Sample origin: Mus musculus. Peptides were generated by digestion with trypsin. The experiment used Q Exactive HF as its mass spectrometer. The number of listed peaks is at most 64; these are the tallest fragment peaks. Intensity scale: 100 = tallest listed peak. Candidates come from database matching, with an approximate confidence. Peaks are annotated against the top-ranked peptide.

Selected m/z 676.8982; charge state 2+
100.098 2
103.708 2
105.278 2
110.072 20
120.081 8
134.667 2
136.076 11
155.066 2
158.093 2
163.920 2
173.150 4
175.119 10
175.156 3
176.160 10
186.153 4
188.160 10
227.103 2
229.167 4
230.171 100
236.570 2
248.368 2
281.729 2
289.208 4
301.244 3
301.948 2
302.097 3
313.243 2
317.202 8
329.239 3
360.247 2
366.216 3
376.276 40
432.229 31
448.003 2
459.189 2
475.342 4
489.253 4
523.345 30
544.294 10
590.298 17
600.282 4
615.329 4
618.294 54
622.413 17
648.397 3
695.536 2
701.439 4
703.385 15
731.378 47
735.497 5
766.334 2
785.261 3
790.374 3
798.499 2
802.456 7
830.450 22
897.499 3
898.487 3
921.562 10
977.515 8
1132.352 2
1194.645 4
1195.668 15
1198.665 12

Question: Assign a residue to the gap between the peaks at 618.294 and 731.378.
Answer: Gap 113.084: leucine or isoleucine (L/I), residue mass 113.084.

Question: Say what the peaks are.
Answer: y1+ +K[TMT6plex] 376.276 | y2+ +F 523.345 | y3+ +V 622.413 | y4+ +L 735.497 | y6+ +GE 921.562 | b1+ +[TMT6plex]-S 317.202 | b2+ +D 432.229 | b3+ +G 489.253 | b4+ +E 618.294 | b5+ +L 731.378 | b6+ +V 830.450 | b7+ +F 977.515 | b4-H2O+ 600.282 | a1+ 289.208 | a4+ 590.298 | a5+ 703.385 | a6+ 802.456 | internal DGE 302.097 | immonium F 120.081 | cleaved tag 230.171

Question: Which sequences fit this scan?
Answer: [TMT6plex]-SDGELVFK[TMT6plex]
Confidence: 0.99
Could also be: none

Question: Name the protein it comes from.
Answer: Sarcalumenin (Srl, Q7TQ48), residues 361 to 368.